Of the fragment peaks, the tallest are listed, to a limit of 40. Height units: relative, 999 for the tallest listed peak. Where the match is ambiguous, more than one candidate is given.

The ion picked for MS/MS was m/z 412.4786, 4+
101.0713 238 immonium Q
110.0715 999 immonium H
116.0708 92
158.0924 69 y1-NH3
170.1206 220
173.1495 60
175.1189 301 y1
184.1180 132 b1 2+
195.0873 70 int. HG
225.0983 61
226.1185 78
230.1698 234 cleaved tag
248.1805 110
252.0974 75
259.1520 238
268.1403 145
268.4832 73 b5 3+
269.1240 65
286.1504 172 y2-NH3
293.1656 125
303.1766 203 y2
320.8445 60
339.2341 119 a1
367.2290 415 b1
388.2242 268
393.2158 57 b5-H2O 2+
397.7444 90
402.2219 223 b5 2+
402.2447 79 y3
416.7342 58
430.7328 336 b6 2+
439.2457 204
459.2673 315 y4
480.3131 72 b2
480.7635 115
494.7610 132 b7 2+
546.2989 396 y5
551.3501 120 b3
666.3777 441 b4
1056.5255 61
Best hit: (+229.16)-HLADHGQLSGVQR, probability 99%
Chemical formula: C67[13C]4H116N23[15N]O21 | Monoisotopic mass: 1645.8851 Da | Error: +0.1 ppm | Share of listed intensity explained: 71% | Backbone bonds with an ion: 12 of 12 | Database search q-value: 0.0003

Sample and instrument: Material from Oryctolagus cuniculus was analysed. Sample conditions: strain: New Zealand White; material: left ventricular myocardium; tmt channels: daunorubicin-treated and saline control, 3 animals each. Protease for the digest: trypsin. The measurements used Q Exactive as the mass spectrometer and HCD for fragmentation.